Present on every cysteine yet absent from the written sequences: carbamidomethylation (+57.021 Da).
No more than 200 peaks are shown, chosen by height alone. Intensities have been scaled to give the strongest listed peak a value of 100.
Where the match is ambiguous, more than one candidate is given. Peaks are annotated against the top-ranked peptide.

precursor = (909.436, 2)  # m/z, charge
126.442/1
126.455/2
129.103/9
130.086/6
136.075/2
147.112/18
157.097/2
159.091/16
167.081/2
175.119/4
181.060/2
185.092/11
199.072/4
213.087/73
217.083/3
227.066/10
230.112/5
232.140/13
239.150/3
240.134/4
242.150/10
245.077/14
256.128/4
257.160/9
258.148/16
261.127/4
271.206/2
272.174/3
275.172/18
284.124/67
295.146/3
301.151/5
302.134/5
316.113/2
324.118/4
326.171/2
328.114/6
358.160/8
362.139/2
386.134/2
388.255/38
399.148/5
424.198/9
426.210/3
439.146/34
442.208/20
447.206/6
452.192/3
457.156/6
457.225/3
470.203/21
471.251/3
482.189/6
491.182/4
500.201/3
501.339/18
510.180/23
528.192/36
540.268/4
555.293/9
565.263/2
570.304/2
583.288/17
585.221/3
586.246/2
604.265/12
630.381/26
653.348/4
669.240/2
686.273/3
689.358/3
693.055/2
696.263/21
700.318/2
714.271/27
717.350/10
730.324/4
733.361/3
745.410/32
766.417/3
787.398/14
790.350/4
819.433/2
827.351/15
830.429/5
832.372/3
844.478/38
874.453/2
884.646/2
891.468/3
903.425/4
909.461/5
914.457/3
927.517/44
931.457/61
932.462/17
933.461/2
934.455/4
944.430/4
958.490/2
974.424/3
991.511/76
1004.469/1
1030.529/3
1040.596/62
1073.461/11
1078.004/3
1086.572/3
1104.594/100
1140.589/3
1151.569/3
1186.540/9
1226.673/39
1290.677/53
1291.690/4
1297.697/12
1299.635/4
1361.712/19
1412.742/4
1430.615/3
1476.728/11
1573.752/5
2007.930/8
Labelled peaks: y1 +K 147.112 | y2 +Q 275.172 | y3 +L 388.255 | y4 +I 501.339 | y5 +E 630.381 | y6 +D 745.410 | y7 +V 844.478 | y8 +M[+15.9949] 991.511 | y9 +L 1104.594 | y10 +W 1290.677 | y11 +A 1361.712 | y12 +D 1476.728 | y13^2 +P 787.398 | b2 +ED 245.077 | b4 +PD 457.156 | b5 +A 528.192 | b6 +W 714.271 | b7 +L 827.351 | b9 +M[+15.9949]V 1073.461 | b12 +DEI 1430.615 | y1-H2O 129.103 | y1-NH3 130.086 | y2-H2O 257.160 | y2-NH3 258.148 | y8-CH4SO 927.517 | y9-CH4SO 1040.596 | y10-CH4SO 1226.673 | y12-CH4SO 1412.742 | b2-H2O 227.066 | b3-H2O 324.118 | b4-H2O 439.146 | b5-H2O 510.180 | b6-H2O 696.263 | a2 217.083 | a5 500.201 | a6 686.273 | internal DP-CO 185.092 | internal DP 213.087 | internal LQ 242.150 | internal LM[+15.9949] 261.127 | internal PDA 284.124 | internal DPD 328.114 | internal DEI 358.160 | internal M[+15.9949]VD 362.139 | internal DPDA 399.148 | internal WLM[+15.9949] 447.206 | internal PDAW 470.203 | internal M[+15.9949]VDE 491.182 | internal PDAWL 583.288 | internal PDAWLM[+15.9949] 730.324 | imm(W) 159.091 | y10+i 1291.690
Proposed sequence: EDPDAWLM[+15.9949]VDEILQK, very high
Modifications: oxidation on M8
Chemical formula: C80H124N18O28S
Monoisotopic mass: 1816.8553 Da
Explained intensity: 76%
Cleavages seen: 13 of 14
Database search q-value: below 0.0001
Protein match: Importin N-terminal domain-containing protein (SMACR_02502, A0A8S8ZG42)
Position in protein: 35-49
Species: Sordaria macrospora
Precursor neutral mass: 1816.857 Da
Residues whose order the peaks leave open: E1-D2

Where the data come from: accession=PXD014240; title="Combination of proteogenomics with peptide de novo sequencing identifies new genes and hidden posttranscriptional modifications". Sample from Sordaria macrospora. Sample conditions: strain: R19027 (wild type); genotype: wild type; genome: PRJNA391581; material: mycelium; time: 7 days; medium: BMM liquid medium; method: trypsin digestion, pH 8. Proteins were proteolysed with trypsin.